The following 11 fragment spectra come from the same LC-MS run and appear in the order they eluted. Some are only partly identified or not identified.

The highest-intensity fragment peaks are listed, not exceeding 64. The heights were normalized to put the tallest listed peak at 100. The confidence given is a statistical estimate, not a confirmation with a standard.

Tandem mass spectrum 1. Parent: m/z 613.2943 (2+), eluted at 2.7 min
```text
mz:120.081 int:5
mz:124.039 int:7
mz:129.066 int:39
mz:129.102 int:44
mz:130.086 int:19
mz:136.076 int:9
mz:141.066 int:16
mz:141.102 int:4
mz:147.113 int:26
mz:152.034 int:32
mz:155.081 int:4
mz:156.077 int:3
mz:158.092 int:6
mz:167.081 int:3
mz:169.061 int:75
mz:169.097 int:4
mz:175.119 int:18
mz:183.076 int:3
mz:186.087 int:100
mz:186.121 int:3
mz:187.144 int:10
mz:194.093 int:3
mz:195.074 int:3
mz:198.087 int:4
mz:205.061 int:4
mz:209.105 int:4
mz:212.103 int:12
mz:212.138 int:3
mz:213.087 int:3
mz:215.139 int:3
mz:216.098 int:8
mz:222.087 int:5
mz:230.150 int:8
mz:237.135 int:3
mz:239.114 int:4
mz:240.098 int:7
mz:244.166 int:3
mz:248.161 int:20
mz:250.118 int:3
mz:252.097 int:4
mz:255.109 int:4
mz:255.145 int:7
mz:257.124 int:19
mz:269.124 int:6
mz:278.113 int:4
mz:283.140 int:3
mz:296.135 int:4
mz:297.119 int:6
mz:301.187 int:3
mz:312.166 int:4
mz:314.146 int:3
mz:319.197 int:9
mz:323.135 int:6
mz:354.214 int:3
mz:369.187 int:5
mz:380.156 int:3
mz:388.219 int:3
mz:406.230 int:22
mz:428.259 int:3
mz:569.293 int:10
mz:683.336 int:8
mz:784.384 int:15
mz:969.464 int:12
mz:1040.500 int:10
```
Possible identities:
1. GQAGQTNYSTAK, 70%
Interpreted peaks: 129.066 -> internal AG, 129.102 -> y1-H2O, 130.086 -> y1-NH3, 136.076 -> immonium Y, 147.113 -> y1, 158.092 -> a2, 169.061 -> b2-NH3, 186.087 -> b2, 198.087 -> internal TN-H2O, 216.098 -> internal TN, 239.114 -> b3-H2O, 240.098 -> b3-NH3, 250.118 -> internal NY-CO, 257.124 -> b3, 278.113 -> internal NY, 296.135 -> b4-H2O, 297.119 -> b4-NH3, 301.187 -> y3-H2O, 314.146 -> b4, 319.197 -> y3, 388.219 -> y4-H2O, 406.230 -> y4, 569.293 -> y5, 683.336 -> y6, 784.384 -> y7, 969.464 -> y9, 1040.500 -> y10

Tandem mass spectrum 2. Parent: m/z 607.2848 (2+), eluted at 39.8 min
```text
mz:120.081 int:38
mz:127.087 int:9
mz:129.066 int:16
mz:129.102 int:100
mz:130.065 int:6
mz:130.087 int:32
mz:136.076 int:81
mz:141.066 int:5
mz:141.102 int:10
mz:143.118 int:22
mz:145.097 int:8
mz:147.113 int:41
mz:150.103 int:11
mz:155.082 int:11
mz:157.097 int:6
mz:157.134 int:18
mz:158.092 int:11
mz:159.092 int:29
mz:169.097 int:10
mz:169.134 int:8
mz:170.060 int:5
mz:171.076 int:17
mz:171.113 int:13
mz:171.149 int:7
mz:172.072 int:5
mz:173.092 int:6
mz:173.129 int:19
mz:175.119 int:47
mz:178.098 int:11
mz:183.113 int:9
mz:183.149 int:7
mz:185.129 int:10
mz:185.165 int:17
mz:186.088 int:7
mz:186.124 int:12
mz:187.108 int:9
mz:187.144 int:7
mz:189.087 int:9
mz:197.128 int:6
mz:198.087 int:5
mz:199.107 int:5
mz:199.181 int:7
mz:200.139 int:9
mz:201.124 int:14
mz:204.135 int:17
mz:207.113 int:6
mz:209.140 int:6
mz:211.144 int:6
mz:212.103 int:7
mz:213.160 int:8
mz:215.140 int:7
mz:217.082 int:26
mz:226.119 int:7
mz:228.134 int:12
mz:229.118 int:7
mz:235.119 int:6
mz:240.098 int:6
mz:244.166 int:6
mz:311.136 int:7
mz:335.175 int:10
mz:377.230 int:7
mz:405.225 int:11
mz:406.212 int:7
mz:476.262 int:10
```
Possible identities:
1. TDVEQAYAMGK as its M+1 isotope, 99%
Interpreted peaks: 129.102 -> y1-H2O, 130.087 -> y1-NH3, 136.076 -> immonium Y, 147.113 -> y1, 186.124 -> y2-H2O, 187.108 -> y2-NH3, 189.087 -> a2, 204.135 -> y2, 217.082 -> b2, 335.175 -> y3, 406.212 -> y4

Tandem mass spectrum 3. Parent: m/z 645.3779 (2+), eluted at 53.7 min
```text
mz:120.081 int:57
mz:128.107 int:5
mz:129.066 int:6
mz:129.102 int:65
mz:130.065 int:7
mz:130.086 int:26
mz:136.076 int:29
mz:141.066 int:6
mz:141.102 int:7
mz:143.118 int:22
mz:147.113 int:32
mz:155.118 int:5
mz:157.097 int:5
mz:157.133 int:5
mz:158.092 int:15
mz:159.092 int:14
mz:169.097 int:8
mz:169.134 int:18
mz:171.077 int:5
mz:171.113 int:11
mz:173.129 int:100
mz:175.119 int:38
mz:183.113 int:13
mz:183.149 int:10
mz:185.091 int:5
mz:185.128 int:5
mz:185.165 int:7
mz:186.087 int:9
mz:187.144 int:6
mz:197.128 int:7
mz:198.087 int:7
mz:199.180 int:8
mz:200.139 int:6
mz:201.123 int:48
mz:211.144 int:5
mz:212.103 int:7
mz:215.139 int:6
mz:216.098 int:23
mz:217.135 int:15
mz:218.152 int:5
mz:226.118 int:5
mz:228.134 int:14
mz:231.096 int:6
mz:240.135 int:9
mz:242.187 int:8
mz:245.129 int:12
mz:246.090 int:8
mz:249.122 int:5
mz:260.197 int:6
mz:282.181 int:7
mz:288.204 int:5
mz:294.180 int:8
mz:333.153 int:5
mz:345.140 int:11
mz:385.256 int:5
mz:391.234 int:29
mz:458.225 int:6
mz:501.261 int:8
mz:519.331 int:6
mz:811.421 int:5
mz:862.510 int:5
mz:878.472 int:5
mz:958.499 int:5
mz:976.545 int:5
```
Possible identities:
1. SLINTEIKPFK, 99%
Interpreted peaks: 120.081 -> immonium F, 129.102 -> y1-H2O, 130.086 -> y1-NH3, 147.113 -> y1, 173.129 -> a2, 183.113 -> b2-H2O, 201.123 -> b2, 294.180 -> y2, 345.140 -> internal NTE, 391.234 -> y3, 458.225 -> internal INTE, 519.331 -> y4, 862.510 -> y7, 976.545 -> y8

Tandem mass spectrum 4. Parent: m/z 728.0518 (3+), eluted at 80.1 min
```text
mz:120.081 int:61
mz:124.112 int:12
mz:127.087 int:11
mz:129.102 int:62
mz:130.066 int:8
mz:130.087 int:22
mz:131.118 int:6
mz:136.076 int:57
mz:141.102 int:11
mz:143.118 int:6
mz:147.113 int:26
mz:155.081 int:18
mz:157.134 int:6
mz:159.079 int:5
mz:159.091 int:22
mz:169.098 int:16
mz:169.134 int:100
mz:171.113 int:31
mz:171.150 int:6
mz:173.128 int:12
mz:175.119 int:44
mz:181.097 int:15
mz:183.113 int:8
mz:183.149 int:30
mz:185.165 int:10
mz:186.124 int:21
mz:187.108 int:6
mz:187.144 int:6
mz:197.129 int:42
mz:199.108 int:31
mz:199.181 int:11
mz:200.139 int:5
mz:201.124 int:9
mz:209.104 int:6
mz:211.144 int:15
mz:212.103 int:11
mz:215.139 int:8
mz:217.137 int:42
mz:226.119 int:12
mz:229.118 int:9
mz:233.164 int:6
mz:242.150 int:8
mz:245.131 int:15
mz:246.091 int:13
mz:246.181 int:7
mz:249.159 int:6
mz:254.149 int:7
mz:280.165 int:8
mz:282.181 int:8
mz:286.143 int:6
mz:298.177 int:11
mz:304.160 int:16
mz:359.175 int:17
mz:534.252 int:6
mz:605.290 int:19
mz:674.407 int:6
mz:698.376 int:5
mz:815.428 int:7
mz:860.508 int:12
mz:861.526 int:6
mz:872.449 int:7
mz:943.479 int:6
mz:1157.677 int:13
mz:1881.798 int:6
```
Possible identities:
1. IMNVLGRPIDEAGPIATEER as its M+1 isotope, 90%
Interpreted peaks: 175.119 -> y1, 217.137 -> a2, 245.131 -> b2, 304.160 -> y2, 359.175 -> b3, 534.252 -> y4, 605.290 -> y5, 815.428 -> y7, 872.449 -> y8, 943.479 -> y9

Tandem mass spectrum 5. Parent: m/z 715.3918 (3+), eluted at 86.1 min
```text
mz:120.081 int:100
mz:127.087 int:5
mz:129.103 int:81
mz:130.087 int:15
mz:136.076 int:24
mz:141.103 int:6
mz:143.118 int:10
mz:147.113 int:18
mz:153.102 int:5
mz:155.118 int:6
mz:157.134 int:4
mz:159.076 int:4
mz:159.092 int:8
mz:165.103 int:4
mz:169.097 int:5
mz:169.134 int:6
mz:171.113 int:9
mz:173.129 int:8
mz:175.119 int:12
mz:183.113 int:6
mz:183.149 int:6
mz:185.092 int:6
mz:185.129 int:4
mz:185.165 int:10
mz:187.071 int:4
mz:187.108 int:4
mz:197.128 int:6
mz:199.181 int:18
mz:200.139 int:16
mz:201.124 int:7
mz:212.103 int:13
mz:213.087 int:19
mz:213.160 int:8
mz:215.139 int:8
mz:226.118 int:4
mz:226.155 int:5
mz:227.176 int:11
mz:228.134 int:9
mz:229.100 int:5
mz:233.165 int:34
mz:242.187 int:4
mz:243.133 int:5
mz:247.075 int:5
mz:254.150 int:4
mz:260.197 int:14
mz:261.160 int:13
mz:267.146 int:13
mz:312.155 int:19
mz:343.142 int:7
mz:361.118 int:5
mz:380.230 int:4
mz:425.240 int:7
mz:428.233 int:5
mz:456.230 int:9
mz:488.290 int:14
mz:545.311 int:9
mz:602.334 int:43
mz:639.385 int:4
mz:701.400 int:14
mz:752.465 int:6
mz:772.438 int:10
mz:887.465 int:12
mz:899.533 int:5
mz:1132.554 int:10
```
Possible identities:
1. AKKPDVIFLGGMDAVGGPMLK, 75%
Interpreted peaks: 120.081 -> immonium F, 129.103 -> y1-H2O, 130.087 -> y1-NH3, 147.113 -> y1, 183.113 -> b2-NH3, 200.139 -> b2, 212.103 -> internal GGP, 228.134 -> internal LGG, 242.187 -> y2-H2O, 260.197 -> y2, 312.155 -> internal PDV, 343.142 -> internal GGPM, 361.118 -> internal GGMD, 425.240 -> internal PDVI, 488.290 -> y4, 545.311 -> y5, 602.334 -> y6, 639.385 -> b6, 701.400 -> y7, 752.465 -> b7, 772.438 -> y8, 887.465 -> y9, 899.533 -> b8, 1132.554 -> y12

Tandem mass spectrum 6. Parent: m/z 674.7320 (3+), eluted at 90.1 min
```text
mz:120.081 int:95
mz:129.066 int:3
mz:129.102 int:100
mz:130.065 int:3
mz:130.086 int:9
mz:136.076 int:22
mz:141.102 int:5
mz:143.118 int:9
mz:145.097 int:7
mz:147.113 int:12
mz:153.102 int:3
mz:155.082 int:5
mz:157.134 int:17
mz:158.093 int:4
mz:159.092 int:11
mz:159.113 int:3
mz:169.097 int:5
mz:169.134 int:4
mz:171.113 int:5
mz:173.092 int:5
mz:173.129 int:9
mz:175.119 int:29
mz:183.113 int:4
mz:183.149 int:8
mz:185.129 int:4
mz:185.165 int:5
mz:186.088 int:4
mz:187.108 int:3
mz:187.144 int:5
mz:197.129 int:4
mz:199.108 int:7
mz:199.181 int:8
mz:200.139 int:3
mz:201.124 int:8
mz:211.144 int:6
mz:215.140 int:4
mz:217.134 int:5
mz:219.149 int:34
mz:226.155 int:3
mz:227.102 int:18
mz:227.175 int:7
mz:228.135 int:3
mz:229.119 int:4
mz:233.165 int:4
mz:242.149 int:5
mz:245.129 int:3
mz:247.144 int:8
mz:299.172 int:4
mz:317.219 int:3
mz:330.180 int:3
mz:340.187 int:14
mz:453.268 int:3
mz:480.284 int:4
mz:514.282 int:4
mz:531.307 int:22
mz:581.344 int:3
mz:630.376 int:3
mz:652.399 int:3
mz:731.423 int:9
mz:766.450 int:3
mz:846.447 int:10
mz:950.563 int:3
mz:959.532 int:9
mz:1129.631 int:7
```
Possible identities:
1. AIKPEILQGIIDTVPMKR, 99%
Interpreted peaks: 157.134 -> a2, 158.093 -> y1-NH3, 175.119 -> y1, 185.129 -> b2, 197.129 -> b4-NH3^2+, 299.172 -> internal LQG, 340.187 -> internal PEI, 453.268 -> internal PEIL, 514.282 -> y4-NH3, 531.307 -> y4, 630.376 -> y5, 652.399 -> b6, 731.423 -> y6, 846.447 -> y7, 950.563 -> b9, 959.532 -> y8, 1129.631 -> y10

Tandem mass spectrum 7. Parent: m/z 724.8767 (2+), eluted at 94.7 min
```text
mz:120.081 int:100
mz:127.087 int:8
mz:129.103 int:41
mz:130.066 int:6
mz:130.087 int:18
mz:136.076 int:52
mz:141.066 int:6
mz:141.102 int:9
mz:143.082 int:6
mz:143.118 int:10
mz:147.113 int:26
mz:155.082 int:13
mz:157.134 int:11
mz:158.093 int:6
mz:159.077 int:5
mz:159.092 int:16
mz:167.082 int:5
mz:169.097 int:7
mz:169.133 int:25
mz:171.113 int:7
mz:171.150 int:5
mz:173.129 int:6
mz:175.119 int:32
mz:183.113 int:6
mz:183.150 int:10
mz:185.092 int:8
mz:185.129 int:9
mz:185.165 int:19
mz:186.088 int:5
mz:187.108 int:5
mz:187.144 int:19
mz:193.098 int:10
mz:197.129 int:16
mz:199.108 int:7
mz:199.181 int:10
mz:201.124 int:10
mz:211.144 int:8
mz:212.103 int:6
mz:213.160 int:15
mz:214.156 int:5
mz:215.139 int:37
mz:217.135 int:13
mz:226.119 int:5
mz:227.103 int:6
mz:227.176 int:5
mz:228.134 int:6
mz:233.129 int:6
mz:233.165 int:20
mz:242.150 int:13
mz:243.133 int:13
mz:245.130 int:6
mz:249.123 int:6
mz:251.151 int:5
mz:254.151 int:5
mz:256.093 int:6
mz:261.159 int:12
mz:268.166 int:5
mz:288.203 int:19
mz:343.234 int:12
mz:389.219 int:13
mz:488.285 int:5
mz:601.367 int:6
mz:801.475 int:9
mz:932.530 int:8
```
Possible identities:
1. IEDSAMTVLAEIR as its M+1 isotope, 85%
Interpreted peaks: 158.093 -> y1-NH3, 175.119 -> y1, 215.139 -> a2, 243.133 -> b2, 288.203 -> y2, 488.285 -> y4, 601.367 -> y5, 801.475 -> y7, 932.530 -> y8

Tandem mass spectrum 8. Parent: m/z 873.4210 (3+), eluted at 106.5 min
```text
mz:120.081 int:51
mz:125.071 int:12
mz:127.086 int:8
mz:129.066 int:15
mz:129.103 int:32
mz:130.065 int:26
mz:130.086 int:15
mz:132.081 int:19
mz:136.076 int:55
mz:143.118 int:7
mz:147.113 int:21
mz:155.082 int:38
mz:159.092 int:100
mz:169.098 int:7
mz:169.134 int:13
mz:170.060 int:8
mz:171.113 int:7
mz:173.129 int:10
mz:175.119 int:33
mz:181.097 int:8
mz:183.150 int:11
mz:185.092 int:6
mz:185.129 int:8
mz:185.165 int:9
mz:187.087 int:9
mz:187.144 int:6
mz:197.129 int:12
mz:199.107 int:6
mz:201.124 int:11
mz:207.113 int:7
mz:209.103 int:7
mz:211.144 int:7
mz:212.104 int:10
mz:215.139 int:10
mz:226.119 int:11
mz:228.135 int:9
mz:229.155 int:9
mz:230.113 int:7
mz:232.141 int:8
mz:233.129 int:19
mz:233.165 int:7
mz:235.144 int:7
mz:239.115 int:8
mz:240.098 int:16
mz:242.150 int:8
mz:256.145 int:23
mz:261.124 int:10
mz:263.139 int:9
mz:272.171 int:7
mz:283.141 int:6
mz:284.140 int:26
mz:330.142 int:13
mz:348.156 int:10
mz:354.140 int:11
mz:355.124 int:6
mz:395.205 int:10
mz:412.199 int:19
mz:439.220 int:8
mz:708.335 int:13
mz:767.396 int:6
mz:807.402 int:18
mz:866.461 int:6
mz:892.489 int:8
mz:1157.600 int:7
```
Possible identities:
1. ATQQDPWQEFASAHQVGELVYGR as its M+1 isotope, 80%
Interpreted peaks: 120.081 -> immonium F, 136.076 -> immonium Y, 155.082 -> b2-H2O, 159.092 -> immonium W, 175.119 -> y1, 212.104 -> internal ASA-H2O, 230.113 -> internal ASA, 232.141 -> y2, 283.141 -> b3-H2O, 330.142 -> internal EFA-H2O, 348.156 -> internal EFA, 395.205 -> y3, 412.199 -> internal PWQ, 767.396 -> y14^2+, 892.489 -> y8, 1157.600 -> y10

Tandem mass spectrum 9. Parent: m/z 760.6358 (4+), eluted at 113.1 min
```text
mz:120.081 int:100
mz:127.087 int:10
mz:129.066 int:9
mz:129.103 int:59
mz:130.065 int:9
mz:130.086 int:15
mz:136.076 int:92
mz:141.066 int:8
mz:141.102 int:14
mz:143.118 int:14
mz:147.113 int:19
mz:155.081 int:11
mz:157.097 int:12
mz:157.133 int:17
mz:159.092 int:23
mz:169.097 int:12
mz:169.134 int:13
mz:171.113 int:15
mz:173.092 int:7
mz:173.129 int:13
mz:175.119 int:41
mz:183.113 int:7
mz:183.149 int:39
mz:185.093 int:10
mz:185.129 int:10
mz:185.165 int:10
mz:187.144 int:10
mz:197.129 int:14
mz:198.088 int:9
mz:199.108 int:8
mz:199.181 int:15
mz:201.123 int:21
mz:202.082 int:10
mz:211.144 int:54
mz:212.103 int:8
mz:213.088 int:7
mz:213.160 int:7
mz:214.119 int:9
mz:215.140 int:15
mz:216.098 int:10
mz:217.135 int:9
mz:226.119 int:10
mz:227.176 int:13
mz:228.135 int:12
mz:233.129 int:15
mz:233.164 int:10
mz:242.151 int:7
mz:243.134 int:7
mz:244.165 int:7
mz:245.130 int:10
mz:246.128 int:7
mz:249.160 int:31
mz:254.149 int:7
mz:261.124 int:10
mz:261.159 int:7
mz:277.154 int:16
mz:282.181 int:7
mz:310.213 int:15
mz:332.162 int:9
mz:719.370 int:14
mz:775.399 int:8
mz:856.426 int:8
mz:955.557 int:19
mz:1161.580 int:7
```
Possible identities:
1. LYVGGLPYAATESQLSNLFSAHGTVESAR as its M+1 isotope, 50%
Interpreted peaks: 120.081 -> immonium F, 136.076 -> immonium Y, 175.119 -> y1, 214.119 -> internal VGG, 228.135 -> internal GGL, 249.160 -> a2, 277.154 -> b2, 332.162 -> internal PYA, 719.370 -> y7, 856.426 -> y8, 1161.580 -> y11

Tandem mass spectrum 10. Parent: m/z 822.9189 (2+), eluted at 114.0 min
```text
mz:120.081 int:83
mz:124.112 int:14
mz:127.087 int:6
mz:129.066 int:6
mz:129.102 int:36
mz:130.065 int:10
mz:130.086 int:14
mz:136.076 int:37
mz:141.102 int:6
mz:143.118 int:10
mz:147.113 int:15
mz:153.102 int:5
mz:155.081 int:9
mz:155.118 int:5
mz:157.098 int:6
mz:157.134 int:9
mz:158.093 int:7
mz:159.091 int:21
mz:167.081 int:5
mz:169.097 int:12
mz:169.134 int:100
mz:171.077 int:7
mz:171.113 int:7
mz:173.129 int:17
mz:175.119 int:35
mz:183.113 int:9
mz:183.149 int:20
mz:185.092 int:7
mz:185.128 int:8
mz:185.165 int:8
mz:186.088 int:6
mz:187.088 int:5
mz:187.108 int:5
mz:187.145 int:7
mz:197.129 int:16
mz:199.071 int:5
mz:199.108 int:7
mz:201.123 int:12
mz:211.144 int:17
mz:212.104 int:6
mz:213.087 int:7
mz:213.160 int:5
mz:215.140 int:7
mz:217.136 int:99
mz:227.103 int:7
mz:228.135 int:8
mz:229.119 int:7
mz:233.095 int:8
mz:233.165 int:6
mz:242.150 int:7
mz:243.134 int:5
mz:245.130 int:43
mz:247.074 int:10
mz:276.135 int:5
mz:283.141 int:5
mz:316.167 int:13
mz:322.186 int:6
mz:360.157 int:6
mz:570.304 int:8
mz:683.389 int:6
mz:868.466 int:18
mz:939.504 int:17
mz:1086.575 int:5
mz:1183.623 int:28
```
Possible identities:
1. IMTDPFAGQLTFFR as its M+1 isotope, 99%
Interpreted peaks: 120.081 -> immonium F, 158.093 -> y1-NH3, 175.119 -> y1, 217.136 -> a2, 245.130 -> b2, 276.135 -> internal FAG, 316.167 -> internal PFA, 322.186 -> y2, 360.157 -> internal DPF, 570.304 -> y4, 683.389 -> y5, 868.466 -> y7, 939.504 -> y8, 1086.575 -> y9, 1183.623 -> y10

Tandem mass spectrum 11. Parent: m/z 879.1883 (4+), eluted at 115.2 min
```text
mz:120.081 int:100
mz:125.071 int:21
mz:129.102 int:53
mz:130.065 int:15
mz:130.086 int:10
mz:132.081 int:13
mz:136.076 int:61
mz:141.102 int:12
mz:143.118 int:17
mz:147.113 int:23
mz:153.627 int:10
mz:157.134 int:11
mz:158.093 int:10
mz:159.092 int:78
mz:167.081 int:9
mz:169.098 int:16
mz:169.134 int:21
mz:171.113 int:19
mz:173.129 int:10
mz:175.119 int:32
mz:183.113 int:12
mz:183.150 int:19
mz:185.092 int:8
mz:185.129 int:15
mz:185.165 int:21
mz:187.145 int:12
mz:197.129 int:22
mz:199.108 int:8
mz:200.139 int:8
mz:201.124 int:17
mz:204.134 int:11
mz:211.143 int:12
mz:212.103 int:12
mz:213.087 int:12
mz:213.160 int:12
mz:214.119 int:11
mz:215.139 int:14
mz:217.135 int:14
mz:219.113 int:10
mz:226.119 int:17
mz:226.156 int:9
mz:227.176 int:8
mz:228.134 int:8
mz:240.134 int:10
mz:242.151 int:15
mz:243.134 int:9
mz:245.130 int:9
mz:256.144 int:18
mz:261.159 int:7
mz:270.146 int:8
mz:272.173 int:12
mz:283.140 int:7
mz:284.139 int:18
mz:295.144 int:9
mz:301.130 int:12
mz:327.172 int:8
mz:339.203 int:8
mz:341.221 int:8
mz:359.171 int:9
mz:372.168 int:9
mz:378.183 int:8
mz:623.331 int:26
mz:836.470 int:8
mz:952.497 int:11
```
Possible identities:
1. AGIWNAVPWSGAGLAVHTGEDPFNLTLDPNAHGK as its M+1 isotope, 30%
2. AGIWN[Deamidated]AVPWSGAGLAVHTGEDPFNLTLDPNAHGK, 15%
3. AGIWNAVPWSGAGLAVHTGEDPFN[Deamidated]LTLDPNAHGK, 10%
Either deamidation, or the instrument picked a heavier isotope.
Interpreted peaks for the leading candidate: 120.081 -> immonium F, 129.102 -> y1-H2O, 130.086 -> y1-NH3, 147.113 -> y1, 159.092 -> immonium W, 204.134 -> y2, 242.151 -> b3, 283.140 -> internal PNA, 341.221 -> internal GLAV, 359.171 -> internal PFN, 372.168 -> internal WNA, 623.331 -> y6, 952.497 -> y9

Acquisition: The sample: organism: wastewater treatment plant microbial community; extract: total protein, tryptic peptides. Enzymatic digestion was performed using trypsin. Which instrument and fragmentation? Q Exactive Plus and HCD.